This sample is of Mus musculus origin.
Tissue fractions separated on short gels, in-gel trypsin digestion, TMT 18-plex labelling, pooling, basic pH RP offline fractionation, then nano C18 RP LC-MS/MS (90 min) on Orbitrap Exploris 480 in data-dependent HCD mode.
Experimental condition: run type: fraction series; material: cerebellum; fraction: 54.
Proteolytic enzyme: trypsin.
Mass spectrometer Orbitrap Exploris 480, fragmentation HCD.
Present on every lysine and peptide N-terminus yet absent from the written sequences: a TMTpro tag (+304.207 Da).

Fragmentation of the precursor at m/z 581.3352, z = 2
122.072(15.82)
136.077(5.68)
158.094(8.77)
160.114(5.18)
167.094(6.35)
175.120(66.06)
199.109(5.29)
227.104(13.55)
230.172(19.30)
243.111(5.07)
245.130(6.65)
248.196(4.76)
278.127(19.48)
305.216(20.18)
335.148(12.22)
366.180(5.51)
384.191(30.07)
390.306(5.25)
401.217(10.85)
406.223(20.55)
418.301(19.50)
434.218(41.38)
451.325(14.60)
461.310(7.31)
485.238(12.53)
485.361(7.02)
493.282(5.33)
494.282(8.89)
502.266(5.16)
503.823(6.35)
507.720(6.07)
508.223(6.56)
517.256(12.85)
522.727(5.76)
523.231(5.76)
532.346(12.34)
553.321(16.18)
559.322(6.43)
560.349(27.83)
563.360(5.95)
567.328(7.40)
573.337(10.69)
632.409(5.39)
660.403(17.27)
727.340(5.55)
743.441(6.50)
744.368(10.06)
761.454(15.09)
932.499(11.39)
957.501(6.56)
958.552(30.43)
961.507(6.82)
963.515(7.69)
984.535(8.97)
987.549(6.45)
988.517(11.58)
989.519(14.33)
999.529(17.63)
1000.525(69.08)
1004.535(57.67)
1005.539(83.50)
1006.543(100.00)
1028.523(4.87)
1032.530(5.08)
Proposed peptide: LNQTPER 98%
Modified residues: only the fixed ones; Formula: C43[13C]7H85N13[15N]2O16; Precursor mass error: +7.2 ppm; Matched intensity: 25%; Backbone bonds with an ion: 5 of 6; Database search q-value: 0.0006; Protein's organism: Mus musculus; Measured neutral mass: 1160.656 Da
Peak identities:
122.072(15.82) [?]
136.077(5.68) [?]
158.094(8.77) [y1-NH3]
160.114(5.18) [?]
167.094(6.35) [?]
175.120(66.06) [y1]
199.109(5.29) [?]
227.104(13.55) [?]
230.172(19.30) [?]
243.111(5.07) [?]
245.130(6.65) [?]
248.196(4.76) [?]
278.127(19.48) [?]
305.216(20.18) [tag ion]
335.148(12.22) [?]
366.180(5.51) [?]
384.191(30.07) [y3-NH3]
390.306(5.25) [a1]
401.217(10.85) [y3]
406.223(20.55) [?]
418.301(19.50) [b1]
434.218(41.38) [?]
451.325(14.60) [?]
461.310(7.31) [?]
485.238(12.53) [y4-NH3]
485.361(7.02) [?]
493.282(5.33) [?]
494.282(8.89) [?]
502.266(5.16) [y4]
503.823(6.35) [?]
507.720(6.07) [?]
508.223(6.56) [?]
517.256(12.85) [?]
522.727(5.76) [?]
523.231(5.76) [?]
532.346(12.34) [b2]
553.321(16.18) [?]
559.322(6.43) [?]
560.349(27.83) [?]
563.360(5.95) [?]
567.328(7.40) [?]
573.337(10.69) [?]
632.409(5.39) [a3]
660.403(17.27) [b3]
727.340(5.55) [y6-NH3]
743.441(6.50) [b4-H2O]
744.368(10.06) [y6]
761.454(15.09) [b4]
932.499(11.39) [?]
957.501(6.56) [?]
958.552(30.43) [?]
961.507(6.82) [?]
963.515(7.69) [?]
984.535(8.97) [?]
987.549(6.45) [b6]
988.517(11.58) [?]
989.519(14.33) [?]
999.529(17.63) [?]
1000.525(69.08) [?]
1004.535(57.67) [?]
1005.539(83.50) [?]
1006.543(100.00) [?]
1028.523(4.87) [?]
1032.530(5.08) [?]